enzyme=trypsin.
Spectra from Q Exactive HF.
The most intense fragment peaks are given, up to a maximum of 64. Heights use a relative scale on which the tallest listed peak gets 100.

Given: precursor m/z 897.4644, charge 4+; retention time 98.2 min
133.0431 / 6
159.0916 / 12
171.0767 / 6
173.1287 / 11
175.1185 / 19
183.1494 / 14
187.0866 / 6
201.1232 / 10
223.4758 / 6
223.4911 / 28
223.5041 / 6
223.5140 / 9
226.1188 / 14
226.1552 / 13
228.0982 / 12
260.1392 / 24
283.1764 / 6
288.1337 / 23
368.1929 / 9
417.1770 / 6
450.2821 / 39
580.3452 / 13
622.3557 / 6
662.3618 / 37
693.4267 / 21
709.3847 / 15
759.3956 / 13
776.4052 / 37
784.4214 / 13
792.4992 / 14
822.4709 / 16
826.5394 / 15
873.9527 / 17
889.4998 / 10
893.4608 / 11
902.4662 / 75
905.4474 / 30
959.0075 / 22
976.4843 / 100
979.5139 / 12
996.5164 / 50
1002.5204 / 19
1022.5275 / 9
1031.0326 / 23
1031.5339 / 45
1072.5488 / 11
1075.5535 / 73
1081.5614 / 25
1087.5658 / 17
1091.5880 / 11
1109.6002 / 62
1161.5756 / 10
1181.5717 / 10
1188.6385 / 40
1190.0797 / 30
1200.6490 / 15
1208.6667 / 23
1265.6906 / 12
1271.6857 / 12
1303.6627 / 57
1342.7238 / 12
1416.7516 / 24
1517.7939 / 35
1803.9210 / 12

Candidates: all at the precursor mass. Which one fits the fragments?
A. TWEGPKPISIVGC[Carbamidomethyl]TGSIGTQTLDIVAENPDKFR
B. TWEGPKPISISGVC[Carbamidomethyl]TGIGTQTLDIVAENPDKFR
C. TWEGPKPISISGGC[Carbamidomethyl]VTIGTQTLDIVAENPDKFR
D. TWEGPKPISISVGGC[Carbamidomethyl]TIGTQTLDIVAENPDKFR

A, peptide TWEGPKPISIVGC[Carbamidomethyl]TGSIGTQTLDIVAENPDKFR. Compare the matched b and y ions: 28 for A, 21 for B, 21 for C and 21 for D.

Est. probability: 99%
What each peak is:
y1: 175.1185
y3: 450.2821
y5: 662.3618
y6: 776.4052
y7: 905.4474
y8: 976.4843
y9: 1075.5535
y10: 1188.6385
y11: 1303.6627
y12: 1416.7516
y13: 1517.7939
y13^2: 759.3956
y15^2: 873.9527
y16: 1803.9210
y16^2: 902.4662
y17^2: 959.0075
y18^2: 1002.5204
y19^2: 1031.0326
y20^2: 1081.5614
y21^2: 1161.5756
y22^2: 1190.0797
y25^3: 893.4608
b2: 288.1337
b3: 417.1770
b9: 996.5164
b10: 1109.6002
b11: 1208.6667
b12: 1265.6906
y19-NH3^2: 1022.5275
y20-H2O^2: 1072.5488
y22-NH3^2: 1181.5717
b10-H2O: 1091.5880
a2: 260.1392
IS-CO internal: 173.1287
IS internal: 201.1232
PK internal: 226.1552
GPK internal: 283.1764
C(cam) immonium: 133.0431
W immonium: 159.0916
y19^2 M+1: 1031.5339